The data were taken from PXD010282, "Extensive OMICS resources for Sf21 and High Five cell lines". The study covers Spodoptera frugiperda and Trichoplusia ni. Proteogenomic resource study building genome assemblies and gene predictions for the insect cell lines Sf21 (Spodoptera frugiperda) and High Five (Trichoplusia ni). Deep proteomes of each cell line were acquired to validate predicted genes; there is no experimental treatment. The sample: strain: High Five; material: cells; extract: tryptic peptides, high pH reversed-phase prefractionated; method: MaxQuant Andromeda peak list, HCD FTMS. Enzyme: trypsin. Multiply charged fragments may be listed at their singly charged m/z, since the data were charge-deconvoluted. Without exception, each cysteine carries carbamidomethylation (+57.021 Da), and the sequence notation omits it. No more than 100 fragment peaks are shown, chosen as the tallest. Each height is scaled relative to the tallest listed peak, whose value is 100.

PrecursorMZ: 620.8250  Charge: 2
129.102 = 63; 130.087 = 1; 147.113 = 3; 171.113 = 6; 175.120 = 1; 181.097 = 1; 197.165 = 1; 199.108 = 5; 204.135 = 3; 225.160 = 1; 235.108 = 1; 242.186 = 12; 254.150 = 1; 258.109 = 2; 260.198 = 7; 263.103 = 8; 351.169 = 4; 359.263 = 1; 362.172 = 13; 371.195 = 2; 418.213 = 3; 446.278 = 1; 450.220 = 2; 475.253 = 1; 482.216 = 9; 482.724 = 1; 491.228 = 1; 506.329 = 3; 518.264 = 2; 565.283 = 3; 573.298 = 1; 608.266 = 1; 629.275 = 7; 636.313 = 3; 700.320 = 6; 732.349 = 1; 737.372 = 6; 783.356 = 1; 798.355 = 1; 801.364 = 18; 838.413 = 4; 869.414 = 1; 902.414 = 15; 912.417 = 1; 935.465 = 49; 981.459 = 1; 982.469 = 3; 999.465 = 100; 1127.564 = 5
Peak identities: y1-H2O = 129.102 | y1-NH3 = 130.087 | y1 = 147.113 | int. PT-CO = 171.113 | int. PT-H2O = 181.097 | int. PT = 199.108 | y2 = 204.135 | b2-NH3 = 225.160 | b2 = 242.186 | y3 = 351.169 | int. PTTA = 371.195 | y4-CH4SO = 418.213 | y4 = 482.216 | y9-H2O(2+) = 491.228 | int. PTTAF = 518.264 | y5-CH4SO = 565.283 | y5 = 629.275 | y6 = 700.320 | y7-H2O = 783.356 | y7 = 801.364 | y8-CH4SO = 838.413 | y8 = 902.414 | y9-CH4SO = 935.465 | y9-H2O = 981.459 | y9 = 999.465 | y10 = 1127.564
Proposed peptide: LKPTTAFMM[Oxidation]GK
Reliability: fairly confident, 90%
Other contenders: LKPTTAFM[Oxidation]MGK, doubtful, 5%
Modified residues: oxidation on M9 | Formula: C55H93N13O15S2 | Matched intensity: 84% | Bond coverage: 10 of 10 | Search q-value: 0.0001 | Measured neutral mass: 1239.635 Da | Residues the ladder does not order: none